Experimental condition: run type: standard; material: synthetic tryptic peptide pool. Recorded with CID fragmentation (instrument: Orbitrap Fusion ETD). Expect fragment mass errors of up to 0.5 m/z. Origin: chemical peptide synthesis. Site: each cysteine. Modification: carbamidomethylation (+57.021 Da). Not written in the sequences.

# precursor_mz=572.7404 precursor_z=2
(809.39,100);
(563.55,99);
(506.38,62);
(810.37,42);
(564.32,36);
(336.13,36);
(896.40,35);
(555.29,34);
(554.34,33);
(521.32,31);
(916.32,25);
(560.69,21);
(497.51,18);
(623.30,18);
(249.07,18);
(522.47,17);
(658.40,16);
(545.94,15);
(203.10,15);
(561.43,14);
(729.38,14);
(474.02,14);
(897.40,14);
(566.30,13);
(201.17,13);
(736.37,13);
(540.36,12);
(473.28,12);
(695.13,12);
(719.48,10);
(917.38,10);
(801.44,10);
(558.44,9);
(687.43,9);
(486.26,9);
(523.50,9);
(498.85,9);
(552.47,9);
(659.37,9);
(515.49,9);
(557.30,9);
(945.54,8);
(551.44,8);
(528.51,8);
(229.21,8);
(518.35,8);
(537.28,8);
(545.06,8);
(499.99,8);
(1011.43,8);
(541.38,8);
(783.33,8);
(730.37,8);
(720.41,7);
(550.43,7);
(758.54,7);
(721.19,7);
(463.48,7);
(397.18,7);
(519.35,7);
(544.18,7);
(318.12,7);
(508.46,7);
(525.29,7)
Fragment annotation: 249.07 -> y2+ | 336.13 -> y3+ | 801.44 -> y7+ | 916.32 -> y8+ | 515.49 -> y9++ | 229.21 -> b2+ | 809.39 -> b7+ | 896.40 -> b8+ | 318.12 -> y3-H2O+ | 783.33 -> y7-H2O+ | 201.17 -> a2+ | 506.38 -> b9++ or y9-H2O++ | 563.55 -> precursor-H2O++ | 810.37 -> b7+ isotope | 897.40 -> b8+ isotope | 917.38 -> y8+ isotope
Proposed peptide: DLDTHQVSDD
Certainty: 99%
PTMs: none
Monoisotopic mass: 1143.4680 Da
Precursor error: -1.5 ppm
Share of listed intensity explained: 45%
Bond coverage: 5 of 9
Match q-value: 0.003
Measured neutral mass: 1143.466 Da
Cleavage: one end was not made by the enzyme
Residues whose order the peaks leave open: T4-V7